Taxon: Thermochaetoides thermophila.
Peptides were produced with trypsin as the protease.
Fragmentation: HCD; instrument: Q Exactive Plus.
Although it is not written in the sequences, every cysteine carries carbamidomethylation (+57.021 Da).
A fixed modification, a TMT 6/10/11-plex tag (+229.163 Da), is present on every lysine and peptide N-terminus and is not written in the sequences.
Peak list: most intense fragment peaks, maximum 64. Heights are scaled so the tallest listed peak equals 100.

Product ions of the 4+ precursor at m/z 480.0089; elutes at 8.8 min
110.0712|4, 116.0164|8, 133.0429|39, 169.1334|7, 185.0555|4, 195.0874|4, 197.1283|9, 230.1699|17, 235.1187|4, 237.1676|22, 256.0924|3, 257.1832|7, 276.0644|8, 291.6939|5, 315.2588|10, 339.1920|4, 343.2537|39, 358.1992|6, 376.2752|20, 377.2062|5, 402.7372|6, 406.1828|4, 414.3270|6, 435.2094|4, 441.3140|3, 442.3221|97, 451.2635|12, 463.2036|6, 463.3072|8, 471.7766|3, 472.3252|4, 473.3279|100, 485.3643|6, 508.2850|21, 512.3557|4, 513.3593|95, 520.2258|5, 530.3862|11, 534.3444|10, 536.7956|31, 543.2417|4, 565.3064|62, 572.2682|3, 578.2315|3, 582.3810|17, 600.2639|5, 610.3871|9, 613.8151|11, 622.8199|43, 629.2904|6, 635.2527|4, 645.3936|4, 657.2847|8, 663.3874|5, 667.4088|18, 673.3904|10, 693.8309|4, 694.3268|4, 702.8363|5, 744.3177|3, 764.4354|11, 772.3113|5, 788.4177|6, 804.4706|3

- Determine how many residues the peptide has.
  The peptide has 15 residues.

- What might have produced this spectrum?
  IVACDGGGGPHGHPK
Probability correct: 99%
Could also be: nothing close

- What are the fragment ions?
  y2 at 473.3279 | b2 at 442.3221 | b3 at 513.3593 | y10 2+ at 565.3064 | y11 2+ at 622.8199 | Imm-C(cam) at 133.0429 | b1 at 343.2537 | y9 2+ at 536.7956 | y2 2+ at 237.1676 | y8 2+ at 508.2850 | y1 at 376.2752 | y4 at 667.4088 | cleaved tag at 230.1699 | y6 2+ at 451.2635 | y11-H2O 2+ at 613.8151 | a1 at 315.2588 | b4 at 673.3904 | y3 at 610.3871 | internal-CD at 276.0644 | b5 at 788.4177 | y5 2+ at 402.7372 | a2 at 414.3270 | a3 at 485.3643 | y9 3+ at 358.1992 | y10 3+ at 377.2062 | y12 2+ at 702.8363 | y12-NH3 2+ at 694.3268 | y8 3+ at 339.1920 | Imm-H at 110.0712 | y12-H2O 2+ at 693.8309 | internal-PH at 235.1187 | a4 at 645.3936 | internal-HG at 195.0874 | y5 at 804.4706